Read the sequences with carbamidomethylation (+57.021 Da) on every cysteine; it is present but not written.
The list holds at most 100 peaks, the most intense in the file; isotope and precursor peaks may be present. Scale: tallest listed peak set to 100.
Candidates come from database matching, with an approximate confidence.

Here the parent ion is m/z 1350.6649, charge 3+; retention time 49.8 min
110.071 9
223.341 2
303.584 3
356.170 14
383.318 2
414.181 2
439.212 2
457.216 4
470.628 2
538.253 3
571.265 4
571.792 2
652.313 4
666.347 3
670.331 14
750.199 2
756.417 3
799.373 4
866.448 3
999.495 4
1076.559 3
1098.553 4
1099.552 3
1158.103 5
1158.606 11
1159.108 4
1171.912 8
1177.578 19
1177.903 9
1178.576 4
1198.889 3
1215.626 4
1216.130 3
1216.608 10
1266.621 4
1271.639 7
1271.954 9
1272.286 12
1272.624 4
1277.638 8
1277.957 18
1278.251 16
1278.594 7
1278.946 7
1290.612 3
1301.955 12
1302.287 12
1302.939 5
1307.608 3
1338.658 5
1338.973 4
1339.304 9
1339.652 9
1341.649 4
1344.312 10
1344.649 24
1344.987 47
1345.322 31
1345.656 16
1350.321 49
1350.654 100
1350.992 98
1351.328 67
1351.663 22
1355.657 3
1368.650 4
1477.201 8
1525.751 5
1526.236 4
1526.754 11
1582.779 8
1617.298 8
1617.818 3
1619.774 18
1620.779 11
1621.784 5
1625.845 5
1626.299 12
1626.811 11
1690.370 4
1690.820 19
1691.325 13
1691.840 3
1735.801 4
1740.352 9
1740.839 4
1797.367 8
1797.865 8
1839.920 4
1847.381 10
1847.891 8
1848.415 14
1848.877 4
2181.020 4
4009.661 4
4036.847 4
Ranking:
* FAHTNVESLVNEYDDN[Deamidated]GEGIILFRPSHLTNKFEDK 0.65
* FAHTNVESLVNEYDDNGEGIILFRPSHLTN[Deamidated]KFEDK 0.15
* FAHTNVESLVN[Deamidated]EYDDNGEGIILFRPSHLTNKFEDK 0.05
The site of the modification is ambiguous.
Taxon: Homo sapiens | Neutral mass: 4048.973 Da
Peak annotations under the best match:
ion	m/z
imm H	110.071
b3	356.170
b4-H2O	439.212
b4	457.216
y4	538.253
b5	571.265
b6-H2O	652.313
y5	666.347
b6	670.331
b7	799.373
y14++	866.448
b9	999.495
b10	1098.553
b10 isotope	1099.552
y20++	1158.606
y20++ isotope	1159.108
y33+++	1277.957
b12	1341.649
precursor+++	1350.654
precursor+++ isotope	1350.992
precursor+++ 2nd isotope	1351.328
precursor+++ 3rd isotope	1351.663
y27++	1582.779
y28-H2O++	1617.298
y28++	1626.299
y28++ isotope	1626.811
y29++	1690.820
y29++ isotope	1691.325
y29++ 2nd isotope	1691.840
y30++	1740.352
y30++ isotope	1740.839
y31++	1797.367
y31++ isotope	1797.865

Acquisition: Source organism: Homo sapiens. Proteins were cut into peptides with trypsin. Frag. method: HCD.